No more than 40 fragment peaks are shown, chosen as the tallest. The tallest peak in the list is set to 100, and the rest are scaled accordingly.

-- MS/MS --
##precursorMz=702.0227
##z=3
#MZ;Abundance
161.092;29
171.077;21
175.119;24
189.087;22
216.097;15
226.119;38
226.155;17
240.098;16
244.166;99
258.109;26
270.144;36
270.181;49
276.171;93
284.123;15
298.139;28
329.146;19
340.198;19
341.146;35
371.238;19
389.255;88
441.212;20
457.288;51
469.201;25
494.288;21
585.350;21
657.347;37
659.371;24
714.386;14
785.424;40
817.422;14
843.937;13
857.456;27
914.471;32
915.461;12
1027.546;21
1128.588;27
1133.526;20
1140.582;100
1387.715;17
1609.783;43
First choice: TSSAAGIEASTTLEAEQPGKR - very high, 99%
Modifications: none
Precursor error: +0.9 ppm
Cleavages seen: 11 of 20
Measured neutral mass: 2103.046 Da
Interpreted peaks: 161.092 a2 | 171.077 b2-H2O | 175.119 y1 | 189.087 b2 | 258.109 b3-H2O | 329.146 b4-H2O | 457.288 y4 | 585.350 y5 | 714.386 y6 | 785.424 y7 | 843.937 y16 2+ | 914.471 y8 | 1027.546 y9 | 1128.588 y10 | 1387.715 y13

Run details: The sample material stems from Verticillium dahliae JR2. Conditions of this sample: strain: JR2; material: mycelium; medium: potato dextrose medium; time: 5 days growth; extract: GFP-Trap pull-down eluate. Peptides were generated by digestion with trypsin. The instrument in this experiment was Q Exactive HF. Multiply charged fragments may be listed at their singly charged m/z, since the data were charge-deconvoluted.